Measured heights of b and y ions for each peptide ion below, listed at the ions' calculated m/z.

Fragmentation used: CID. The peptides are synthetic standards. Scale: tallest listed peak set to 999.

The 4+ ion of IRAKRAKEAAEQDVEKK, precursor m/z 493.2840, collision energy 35
#1 (138.108 1) (y2++)
#2 (147.113 69) (y1)
#3 (157.113 5) (b4+++)
#4 (168.444 1) (y4+++)
#5 (171.118 3) (b3++)
#6 (202.629 6) (y3++)
#7 (209.147 5) (b5+++)
#8 (235.166 1) (b4++)
#9 (249.473 4) (y6+++)
#10 (252.163 116) (y4++)
#11 (270.192 19) (b2)
#12 (275.208 375) (y2)
#13 (275.524 375) (b7+++)
#14 (292.487 20) (y7+++)
#15 (309.676 45) (y5++)
#16 (313.216 65) (b5++)
#17 (316.166 7) (y8+++)
#18 (318.538 11) (b8+++)
#19 (341.230 20) (b3)
#20 (342.217 73) (b9+++)
#21 (373.706 182) (y6++)
#22 (382.859 16) (y10+++)
#23 (404.250 261) (y3)
#24 (408.911 547) (b11+++)
#25 (412.783 107) (b7++)
#26 (438.227 67) (y7++)
#27 (449.237 46) (y12+++)
#28 (469.325 75) (b4)
#29 (473.746 55) (y8++)
#30 (477.304 54) (b8++)
#31 (501.270 29) (y13+++)
#32 (503.319 322) (y4)
#33 (512.822 368) (b9++)
#34 (543.969 20) (y14+++)
#35 (612.862 999) (b11++)
#36 (618.346 681) (y5)
#37 (619.682 227) (y16+++)
#38 (625.426 54) (b5)
#39 (637.833 31) (y11++)
#40 (673.352 55) (y12++)
#41 (676.891 202) (b12++)
#42 (696.463 11) (b6)
#43 (734.405 803) (b13++)
#44 (746.404 176) (y6)
#45 (751.402 4) (y13++)
#46 (783.939 324) (b14++)
#47 (815.450 2) (y14++)
#48 (824.558 4) (b7)
#49 (848.460 514) (b15++)
#50 (875.447 35) (y7)
#51 (912.508 1) (b16++)
#52 (946.484 4) (y8)
#53 (953.600 1) (b8)
#54 (1017.521 2) (y9)
#55 (1146.564 1) (y10)

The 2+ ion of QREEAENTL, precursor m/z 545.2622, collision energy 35
#1 (233.150 95) (y2)
#2 (272.130 1) (b4++)
#3 (285.167 30) (b2)
#4 (347.193 59) (y3)
#5 (372.170 8) (b6++)
#6 (414.210 19) (b3)
#7 (429.191 62) (b7++)
#8 (476.235 38) (y4)
#9 (479.715 999) (b8++)
#10 (481.233 1) (y8++)
#11 (614.289 84) (b5)
#12 (676.315 4) (y6)
#13 (743.332 185) (b6)
#14 (805.357 15) (y7)
#15 (857.375 154) (b7)
#16 (958.422 24) (b8)
#17 (961.458 3) (y8)

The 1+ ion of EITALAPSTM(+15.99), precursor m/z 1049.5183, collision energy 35
#1 (344.182 2) (b3)
#2 (354.133 10) (y3)
#3 (415.219 49) (b4)
#4 (451.186 999) (y4)
#5 (522.223 266) (y5)
#6 (528.303 16) (b5)
#7 (599.340 104) (b6)
#8 (635.307 46) (y6)
#9 (696.393 12) (b7)
#10 (706.344 34) (y7)
#11 (783.425 18) (b8)
#12 (807.392 52) (y8)
#13 (884.472 103) (b9)
#14 (920.476 1) (y9)

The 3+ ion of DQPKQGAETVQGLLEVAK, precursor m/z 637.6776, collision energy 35
#1 (218.150 35) (y2)
#2 (235.124 67) (b4++)
#3 (244.093 151) (b2)
#4 (280.176 24) (y5++)
#5 (299.153 51) (b5++)
#6 (317.218 47) (y3)
#7 (327.664 24) (b6++)
#8 (336.718 53) (y6++)
#9 (341.146 152) (b3)
#10 (363.182 34) (b7++)
#11 (365.229 43) (y7++)
#12 (429.258 163) (y8++)
#13 (446.261 324) (y4)
#14 (469.241 999) (b4)
#15 (478.228 144) (b9++)
#16 (478.792 139) (y9++)
#17 (527.762 236) (b10++)
#18 (529.316 100) (y10++)
#19 (559.345 379) (y5)
#20 (591.791 409) (b11++)
#21 (597.299 252) (b5)
#22 (620.302 886) (b12++)
#23 (629.356 526) (y12++)
#24 (654.321 132) (b6)
#25 (657.867 136) (y13++)
#26 (672.429 387) (y6)
#27 (676.844 232) (b13++)
#28 (721.896 85) (y14++)
#29 (725.358 268) (b7)
#30 (729.451 553) (y7)
#31 (733.386 438) (b14++)
#32 (785.944 423) (y15++)
#33 (797.907 204) (b15++)
#34 (834.470 943) (y16++)
#35 (847.441 299) (b16++)
#36 (854.400 183) (b8)
#37 (857.509 401) (y8)
#38 (882.960 493) (b17++)
#39 (898.499 65) (y17++)
#40 (955.448 53) (b9)
#41 (956.578 83) (y9)
#42 (1054.516 53) (b10)
#43 (1057.625 54) (y10)
#44 (1182.575 10) (b11)
#45 (1239.596 11) (b12)
#46 (1257.705 3) (y12)
#47 (1352.680 14) (b13)

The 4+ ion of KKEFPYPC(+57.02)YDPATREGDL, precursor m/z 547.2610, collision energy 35
#1 (178.441 1) (b4+++)
#2 (247.129 17) (y2)
#3 (257.197 5) (b2)
#4 (265.146 1) (b6+++)
#5 (267.158 3) (b4++)
#6 (295.151 4) (y5++)
#7 (304.150 12) (y3)
#8 (345.674 27) (y6++)
#9 (381.193 12) (y7++)
#10 (386.240 16) (b3)
#11 (405.195 19) (b9+++)
#12 (429.719 206) (y8++)
#13 (433.193 46) (y4)
#14 (445.742 24) (b7++)
#15 (475.888 227) (b11+++)
#16 (487.233 24) (y9++)
#17 (499.567 98) (b12+++)
#18 (525.758 305) (b8++)
#19 (533.250 91) (b13+++)
#20 (533.308 91) (b4)
#21 (585.284 201) (b14+++)
#22 (589.294 47) (y5)
#23 (607.289 111) (b9++)
#24 (628.298 79) (b15+++)
#25 (630.361 15) (b5)
#26 (647.305 55) (b16+++)
#27 (648.780 41) (y11++)
#28 (664.803 933) (b10++)
#29 (685.647 442) (b17+++)
#30 (686.647 999) (y17+++)
#31 (690.342 310) (y6)
#32 (697.306 32) (y12++)
#33 (713.329 247) (b11++)
#34 (748.848 80) (b12++)
#35 (761.379 22) (y7)
#36 (793.424 62) (b6)
#37 (799.371 5) (b13++)
#38 (827.364 6) (y14++)
#39 (858.432 51) (y8)
#40 (877.422 3) (b14++)
#41 (890.477 2) (b7)
#42 (965.420 17) (y16++)
#43 (970.454 3) (b16++)
#44 (973.458 1) (y9)
#45 (1029.467 1) (y17++)
#46 (1050.508 1) (b8)
#47 (1136.522 1) (y10)
#48 (1213.571 1) (b9)
#49 (1328.598 3) (b10)

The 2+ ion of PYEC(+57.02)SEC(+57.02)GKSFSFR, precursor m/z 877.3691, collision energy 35
#1 (261.123 72) (b2)
#2 (322.187 57) (y2)
#3 (390.166 231) (b3)
#4 (409.219 176) (y3)
#5 (494.737 46) (y8++)
#6 (550.197 196) (b4)
#7 (556.213 295) (b9++)
#8 (556.288 295) (y4)
#9 (559.258 8) (y9++)
#10 (599.729 7) (b10++)
#11 (602.774 43) (y10++)
#12 (637.229 55) (b5)
#13 (643.320 993) (y5)
#14 (682.790 399) (y11++)
#15 (716.779 2) (b12++)
#16 (747.311 818) (y12++)
#17 (766.271 143) (b6)
#18 (771.415 169) (y6)
#19 (790.313 18) (b13++)
#20 (828.436 999) (y7)
#21 (828.843 999) (y13++)
#22 (926.302 105) (b7)
#23 (983.323 60) (b8)
#24 (988.467 831) (y8)
#25 (1111.418 382) (b9)
#26 (1117.510 369) (y9)
#27 (1198.450 90) (b10)
#28 (1204.542 572) (y10)
#29 (1345.519 143) (b11)
#30 (1364.572 545) (y11)
#31 (1432.551 67) (b12)
#32 (1493.615 227) (y12)
#33 (1579.619 103) (b13)
#34 (1656.678 23) (y13)